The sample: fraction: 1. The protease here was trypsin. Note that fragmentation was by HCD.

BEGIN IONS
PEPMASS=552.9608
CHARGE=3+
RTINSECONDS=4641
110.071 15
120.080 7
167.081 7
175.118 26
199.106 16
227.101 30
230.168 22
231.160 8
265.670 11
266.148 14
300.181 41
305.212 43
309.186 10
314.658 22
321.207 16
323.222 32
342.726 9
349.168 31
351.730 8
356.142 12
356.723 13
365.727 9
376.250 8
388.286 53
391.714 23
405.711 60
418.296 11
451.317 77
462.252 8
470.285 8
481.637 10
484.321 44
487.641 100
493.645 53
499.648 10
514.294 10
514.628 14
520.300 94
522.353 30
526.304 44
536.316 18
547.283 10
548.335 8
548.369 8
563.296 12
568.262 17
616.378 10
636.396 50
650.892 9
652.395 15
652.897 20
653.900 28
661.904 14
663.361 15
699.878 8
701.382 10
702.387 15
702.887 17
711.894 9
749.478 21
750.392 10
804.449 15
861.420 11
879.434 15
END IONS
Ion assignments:
231.160 b1^2
265.670 b2-H3PO4^2
305.212 cleaved tag
314.658 b2^2
349.168 b3-H3PO4^2
405.711 b4-H3PO4^2
451.317 y1
462.252 b5-H3PO4^2
520.300 p-H3PO4^3
522.353 y2
547.283 p-NH3^3
568.262 b6^2
636.396 y3
749.478 y4
Top hit: [TMTpro]-RS[Phospho]S[Phospho]LLNAK[TMTpro], probability 85%; or [TMTpro]-RS[Phospho]S[Phospho]ILNAK[TMTpro], probability 10%
Leucine and isoleucine cannot be told apart here.
Matched intensity: 34% | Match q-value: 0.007 | Precursor neutral mass: 1655.861 Da | Residues whose order the peaks leave open: S3-L4